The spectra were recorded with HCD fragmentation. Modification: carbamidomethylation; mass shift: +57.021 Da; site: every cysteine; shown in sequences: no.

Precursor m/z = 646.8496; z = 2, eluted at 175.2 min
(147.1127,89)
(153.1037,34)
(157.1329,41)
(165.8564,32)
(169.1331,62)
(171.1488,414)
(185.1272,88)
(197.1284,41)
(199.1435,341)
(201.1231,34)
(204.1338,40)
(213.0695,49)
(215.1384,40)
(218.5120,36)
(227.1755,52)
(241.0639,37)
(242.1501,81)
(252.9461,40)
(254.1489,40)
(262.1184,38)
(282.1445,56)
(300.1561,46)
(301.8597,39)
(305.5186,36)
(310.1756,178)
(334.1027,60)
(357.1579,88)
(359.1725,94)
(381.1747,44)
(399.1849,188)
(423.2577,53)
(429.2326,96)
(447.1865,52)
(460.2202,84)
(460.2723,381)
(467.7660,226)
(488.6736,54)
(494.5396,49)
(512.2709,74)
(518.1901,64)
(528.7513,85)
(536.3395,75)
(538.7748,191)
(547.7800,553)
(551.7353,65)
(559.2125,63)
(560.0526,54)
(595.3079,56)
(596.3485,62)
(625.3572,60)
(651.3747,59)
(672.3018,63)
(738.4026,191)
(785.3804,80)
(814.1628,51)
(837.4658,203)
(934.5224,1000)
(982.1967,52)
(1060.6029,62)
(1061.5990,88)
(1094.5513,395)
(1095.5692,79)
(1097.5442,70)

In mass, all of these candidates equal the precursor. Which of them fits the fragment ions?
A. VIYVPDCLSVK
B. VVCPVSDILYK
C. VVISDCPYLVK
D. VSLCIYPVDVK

B, which is VVCPVSDILYK. Totals of matched b and y ions: 1 for A, 13 for B, 4 for C and 3 for D.

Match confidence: 99%
Assignments:
mz,ion
147.1127,y1
169.1331,internal PV-CO
171.1488,a2
197.1284,internal PV
199.1435,b2
227.1755,internal IL
310.1756,y2
357.1579,internal VCP
359.1725,b3
399.1849,internal PVSD
423.2577,y3
429.2326,internal SDIL
467.7660,y8^2
512.2709,internal PVSDI
536.3395,y4
538.7748,y9-H2O^2
547.7800,y9^2
625.3572,internal PVSDIL
651.3747,y5
738.4026,y6
837.4658,y7
934.5224,y8
1094.5513,y9